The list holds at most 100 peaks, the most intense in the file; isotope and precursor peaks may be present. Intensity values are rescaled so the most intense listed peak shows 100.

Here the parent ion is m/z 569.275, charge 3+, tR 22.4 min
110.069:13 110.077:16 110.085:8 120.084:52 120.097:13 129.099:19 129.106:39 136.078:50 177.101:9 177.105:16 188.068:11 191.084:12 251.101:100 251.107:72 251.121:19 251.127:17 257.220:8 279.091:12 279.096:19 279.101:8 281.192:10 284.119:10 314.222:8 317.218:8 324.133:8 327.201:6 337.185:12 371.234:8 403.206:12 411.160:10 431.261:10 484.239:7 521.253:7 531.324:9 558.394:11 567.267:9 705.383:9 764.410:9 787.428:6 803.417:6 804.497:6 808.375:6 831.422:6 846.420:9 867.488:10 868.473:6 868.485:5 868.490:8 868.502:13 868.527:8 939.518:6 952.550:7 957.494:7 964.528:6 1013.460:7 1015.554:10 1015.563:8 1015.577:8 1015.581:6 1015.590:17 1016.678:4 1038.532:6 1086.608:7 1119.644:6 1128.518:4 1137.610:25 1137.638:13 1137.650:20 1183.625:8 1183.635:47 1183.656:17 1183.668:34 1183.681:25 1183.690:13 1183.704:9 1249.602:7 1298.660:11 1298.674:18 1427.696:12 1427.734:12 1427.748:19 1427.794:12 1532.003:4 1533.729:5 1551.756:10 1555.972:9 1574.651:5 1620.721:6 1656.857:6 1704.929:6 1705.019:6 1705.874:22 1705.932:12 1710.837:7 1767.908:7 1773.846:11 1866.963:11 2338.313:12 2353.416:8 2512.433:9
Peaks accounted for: 317.218 = y3; 558.394 = y5; 868.502 = y7; 1015.563 = y8; 1086.608 = y9; 1183.656 = y10; 1298.674 = y11; 1427.734 = y12; 279.096 = b2; 804.497 = y7-CH4SO; 1119.644 = y10-CH4SO; 251.101 = a2; 284.119 = DPA internal; 314.222 = KGK internal; 136.078 = imm(Y)
Shortlist: {"DYEDPAFYM(ox)LKGKL": "99%"}
Modified residues: oxidation on M9
Formula: C79H116N16O24S
Calculated monoisotopic mass: 1704.8069 Da
Matched intensity: 22%
Bond coverage: 8 of 13
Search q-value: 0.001
Neutral mass: 1704.803 Da
Order not shown by the fragments: D1-Y2, Y8-M9, L10-K11, G12-L14

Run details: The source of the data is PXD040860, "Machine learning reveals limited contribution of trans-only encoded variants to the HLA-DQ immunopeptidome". Material from Homo sapiens was analysed. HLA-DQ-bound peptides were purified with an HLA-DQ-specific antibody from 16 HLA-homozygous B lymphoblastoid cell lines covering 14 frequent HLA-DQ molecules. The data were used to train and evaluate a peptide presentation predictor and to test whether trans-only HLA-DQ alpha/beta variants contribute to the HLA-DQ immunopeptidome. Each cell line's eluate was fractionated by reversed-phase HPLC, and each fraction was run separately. Experimental condition: run type: fraction series; strain: IHW09072; material: HLA-homozygous B lymphoblastoid cells; medium: RPMI with 15% fetal bovine serum and sodium pyruvate; extract: HLA-DQ-bound peptides (SPVL3 antibody affinity eluate); fraction: RP-HPLC fraction 24. No protease step here; the peptides were measured undigested. Spectra from TripleTOF 5600.